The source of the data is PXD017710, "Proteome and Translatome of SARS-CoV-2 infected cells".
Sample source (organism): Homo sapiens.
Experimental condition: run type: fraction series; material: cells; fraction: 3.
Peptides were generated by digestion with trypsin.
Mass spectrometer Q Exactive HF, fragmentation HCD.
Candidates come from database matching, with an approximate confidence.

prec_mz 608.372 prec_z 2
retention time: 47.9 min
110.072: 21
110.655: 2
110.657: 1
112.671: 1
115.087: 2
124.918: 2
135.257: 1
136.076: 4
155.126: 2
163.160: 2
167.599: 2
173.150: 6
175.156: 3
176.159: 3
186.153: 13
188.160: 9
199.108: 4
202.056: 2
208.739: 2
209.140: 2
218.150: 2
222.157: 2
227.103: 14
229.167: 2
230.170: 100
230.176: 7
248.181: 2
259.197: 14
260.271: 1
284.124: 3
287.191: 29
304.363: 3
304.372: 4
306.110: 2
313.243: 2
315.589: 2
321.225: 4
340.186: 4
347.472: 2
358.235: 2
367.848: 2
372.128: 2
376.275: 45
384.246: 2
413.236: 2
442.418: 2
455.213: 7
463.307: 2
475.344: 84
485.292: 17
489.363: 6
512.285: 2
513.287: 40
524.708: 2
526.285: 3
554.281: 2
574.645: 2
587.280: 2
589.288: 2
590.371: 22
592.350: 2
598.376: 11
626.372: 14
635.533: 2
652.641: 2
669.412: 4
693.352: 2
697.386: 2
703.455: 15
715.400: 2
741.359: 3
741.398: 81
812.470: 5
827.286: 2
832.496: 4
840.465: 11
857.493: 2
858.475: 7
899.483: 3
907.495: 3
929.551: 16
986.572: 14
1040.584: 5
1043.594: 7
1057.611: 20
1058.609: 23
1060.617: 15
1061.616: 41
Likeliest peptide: [+229.1629]-GPEIDVK[+229.1629] (0.50); else [+229.1629]-GPELDVK[+229.1629] (0.50)
Mass alone cannot separate the I and L versions.
Neutral mass: 1214.729 Da
Peak labels (first sequence):
y1: 376.28
y2: 475.34
y3: 590.37
y4: 703.46
y5: 832.50
y6: 929.55
b1: 287.19
b2: 384.25
b3: 513.29
b4: 626.37
b5: 741.40
b6: 840.47
a1: 259.20
a3: 485.29
a4: 598.38
a6: 812.47
int. PE-CO: 199.11
int. PE: 227.10
int. PEI: 340.19
int. PEID: 455.21
int. PEIDV: 554.28
tag ion: 230.17